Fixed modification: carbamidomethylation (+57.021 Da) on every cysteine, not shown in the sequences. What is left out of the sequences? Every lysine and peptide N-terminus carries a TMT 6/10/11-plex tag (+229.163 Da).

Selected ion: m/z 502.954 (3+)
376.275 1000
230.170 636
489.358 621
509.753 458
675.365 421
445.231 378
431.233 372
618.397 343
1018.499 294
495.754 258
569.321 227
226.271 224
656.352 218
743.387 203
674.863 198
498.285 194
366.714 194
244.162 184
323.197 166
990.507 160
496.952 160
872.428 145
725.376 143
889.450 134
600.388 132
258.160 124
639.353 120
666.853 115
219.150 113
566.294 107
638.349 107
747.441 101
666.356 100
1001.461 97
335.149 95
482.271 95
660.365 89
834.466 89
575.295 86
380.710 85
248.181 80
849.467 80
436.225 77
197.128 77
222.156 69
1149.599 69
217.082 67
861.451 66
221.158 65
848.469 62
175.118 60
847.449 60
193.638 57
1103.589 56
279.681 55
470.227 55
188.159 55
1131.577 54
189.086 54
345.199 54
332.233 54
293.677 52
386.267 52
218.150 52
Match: REASSEELK
Probability correct: 0.99
Modified residues: only the fixed ones
Cleavages seen: 8 of 8
Organism: Homo sapiens
Order not shown by the fragments: none
Explained peaks:
376.275 1000 y1
230.170 636 tag ion
489.358 621 y2
509.753 458 b7++
675.365 421 ?
445.231 378 b6++
431.233 372 ?
618.397 343 y3
1018.499 294 b7
495.754 258 ?
569.321 227 b3-NH3
226.271 224 ?
656.352 218 b4-NH3
743.387 203 b5-NH3
674.863 198 ?
498.285 194 b2-NH3
366.714 194 ?
244.162 184 ?
323.197 166 ?
990.507 160 a7
496.952 160 prec-H2O+++
872.428 145 b6-NH3
725.376 143 ?
889.450 134 b6
600.388 132 y3-H2O
258.160 124 b2++
639.353 120 ?
666.853 115 ?
219.150 113 ?
566.294 107 b8++
638.349 107 ?
747.441 101 y4
666.356 100 ?
1001.461 97 b7-NH3
335.149 95 ?
482.271 95 ?
660.365 89 ?
834.466 89 y5
575.295 86 ?
380.710 85 b5++
248.181 80 ?
849.467 80 ?
436.225 77 b6-H2O++
197.128 77 ?
222.156 69 ?
1149.599 69 ?
217.082 67 internal-SE
861.451 66 ?
221.158 65 ?
848.469 62 ?
175.118 60 ?
847.449 60 ?
193.638 57 b1++
1103.589 56 a8
279.681 55 ?
470.227 55 ?
188.159 55 ?
1131.577 54 b8
189.086 54 internal-SE-CO
345.199 54 ?
332.233 54 ?
293.677 52 b3++
386.267 52 b1
218.150 52 ?

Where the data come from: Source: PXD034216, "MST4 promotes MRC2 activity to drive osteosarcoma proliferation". The sample originates from Homo sapiens. Recorded for this sample: strain: SaOS-2; material: osteosarcoma cells; tmt mix: MST4 overexpression and empty vector control, three replicates each. Protein cleavage by trypsin. The measurements used Orbitrap Fusion as the mass spectrometer and HCD for fragmentation.